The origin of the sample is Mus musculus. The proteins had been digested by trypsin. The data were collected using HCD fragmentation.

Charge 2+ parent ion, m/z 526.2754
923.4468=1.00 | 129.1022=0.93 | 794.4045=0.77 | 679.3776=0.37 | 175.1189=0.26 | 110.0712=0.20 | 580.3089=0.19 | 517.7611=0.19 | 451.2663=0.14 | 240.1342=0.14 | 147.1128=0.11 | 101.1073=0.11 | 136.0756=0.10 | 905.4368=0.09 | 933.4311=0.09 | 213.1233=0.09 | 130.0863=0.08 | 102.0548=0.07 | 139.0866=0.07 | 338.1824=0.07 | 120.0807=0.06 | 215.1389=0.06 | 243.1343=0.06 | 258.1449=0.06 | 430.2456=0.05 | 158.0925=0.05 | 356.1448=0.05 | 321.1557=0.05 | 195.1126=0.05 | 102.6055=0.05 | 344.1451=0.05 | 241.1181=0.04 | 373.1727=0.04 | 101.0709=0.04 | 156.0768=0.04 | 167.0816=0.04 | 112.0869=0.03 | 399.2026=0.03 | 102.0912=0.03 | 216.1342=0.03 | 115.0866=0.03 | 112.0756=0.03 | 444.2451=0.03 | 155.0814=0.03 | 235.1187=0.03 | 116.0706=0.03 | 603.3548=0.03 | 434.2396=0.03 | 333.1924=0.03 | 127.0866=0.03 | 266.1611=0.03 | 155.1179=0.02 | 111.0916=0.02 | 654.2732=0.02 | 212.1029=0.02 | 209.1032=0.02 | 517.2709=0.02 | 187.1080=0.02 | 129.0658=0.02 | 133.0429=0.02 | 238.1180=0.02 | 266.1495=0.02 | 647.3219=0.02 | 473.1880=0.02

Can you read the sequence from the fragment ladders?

The precursor has m/z 526.2754 and charge 2+, which gives a neutral mass of 1050.536 Da.

Take water plus a proton (19.018) as the start and read the y series from the C-terminus:
y1 175.1189: +156.1011 = R
y2 338.1824: +163.0635 = Y
y3 451.2663: +113.0839 = L/I
y4 580.3089: +129.0426 = E
y5 679.3776: +99.0687 = V
y6 794.4045: +115.0269 = D
y7 923.4468: +129.0423 = E
What is left from the last y ion to MH+: 128.10 = K

Start at 1.007 (a proton) and follow the b series from the N-terminus:
b2 258.1449: +257.1376 = a gap that may be E + K, or R + T (this step gives no order)
b3 373.1727: +115.0278 = D

The match is the peptide KEDVELYR. Its calculated mass is 1050.535 Da. The ladders do not distinguish L from I.

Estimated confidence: 0.99
Peak annotations:
175.1189: y(1)
338.1824: y(2)
451.2663: y(3)
580.3089: y(4)
679.3776: y(5)
794.4045: y(6)
923.4468: y(7)
258.1449: b(2)
373.1727: b(3)
158.0925: y(1)-NH3
321.1557: y(2)-NH3
434.2396: y(3)-NH3
905.4368: y(7)-H2O
240.1342: b(2)-H2O
241.1181: b(2)-NH3
356.1448: b(3)-NH3
101.1073: a(1)
517.2709: prec-H2O 2+
517.7611: prec-NH3 2+
215.1389: internal EL-CO
243.1343: internal EL
344.1451: internal EDV
473.1880: internal EDVE
102.0548: imm E
112.0869: imm R-NH3
136.0756: imm Y